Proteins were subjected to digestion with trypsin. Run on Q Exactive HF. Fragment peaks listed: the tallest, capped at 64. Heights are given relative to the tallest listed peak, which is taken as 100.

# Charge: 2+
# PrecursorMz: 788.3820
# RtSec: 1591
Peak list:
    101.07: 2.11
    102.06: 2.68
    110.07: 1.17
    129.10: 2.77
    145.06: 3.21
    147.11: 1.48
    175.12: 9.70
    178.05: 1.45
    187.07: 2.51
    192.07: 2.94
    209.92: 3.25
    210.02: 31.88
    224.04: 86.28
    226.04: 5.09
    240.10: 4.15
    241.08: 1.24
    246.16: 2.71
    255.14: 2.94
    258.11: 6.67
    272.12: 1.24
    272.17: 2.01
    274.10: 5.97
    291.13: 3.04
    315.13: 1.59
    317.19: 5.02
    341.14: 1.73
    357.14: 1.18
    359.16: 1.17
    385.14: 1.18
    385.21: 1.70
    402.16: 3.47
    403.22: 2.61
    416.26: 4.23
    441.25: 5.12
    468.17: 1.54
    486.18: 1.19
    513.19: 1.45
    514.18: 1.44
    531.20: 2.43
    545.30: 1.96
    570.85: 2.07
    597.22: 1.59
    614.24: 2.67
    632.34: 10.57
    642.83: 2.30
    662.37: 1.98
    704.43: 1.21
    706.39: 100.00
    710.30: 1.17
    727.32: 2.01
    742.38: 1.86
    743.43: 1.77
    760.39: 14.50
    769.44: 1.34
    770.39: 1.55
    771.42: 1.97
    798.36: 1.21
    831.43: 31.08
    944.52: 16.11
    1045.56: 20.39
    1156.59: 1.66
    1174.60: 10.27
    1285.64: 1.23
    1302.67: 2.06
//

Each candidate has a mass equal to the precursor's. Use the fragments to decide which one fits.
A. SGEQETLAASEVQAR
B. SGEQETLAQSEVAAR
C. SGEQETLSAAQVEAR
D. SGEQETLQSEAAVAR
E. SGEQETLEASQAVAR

The answer is B. Matches among the b and y ions: 12 for A, 16 for B, 11 for C, 12 for D and 12 for E.

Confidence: almost certain
Peak annotations: y1 +R 175.12; y2 +A 246.16; y3 +A 317.19; y4 +V 416.26; y5 +E 545.30; y6 +S 632.34; y7 +Q 760.39; y8 +A 831.43; y9 +L 944.52; y10 +T 1045.56; y11 +E 1174.60; y12 +Q 1302.67; b2 +SG 145.06; b3 +E 274.10; b4 +Q 402.16; b5 +E 531.20; y7-H2O 742.38; y11-H2O 1156.59; y12-NH3 1285.64; y12-H2O++ 642.83; b4-NH3 385.14; b5-H2O 513.19; b5-NH3 514.18; b6-H2O 614.24; b7-H2O 727.32; b8-H2O 798.36; GEQ internal 315.13; QET-H2O internal 341.14; QET internal 359.16; Q immonium 101.07; E immonium 102.06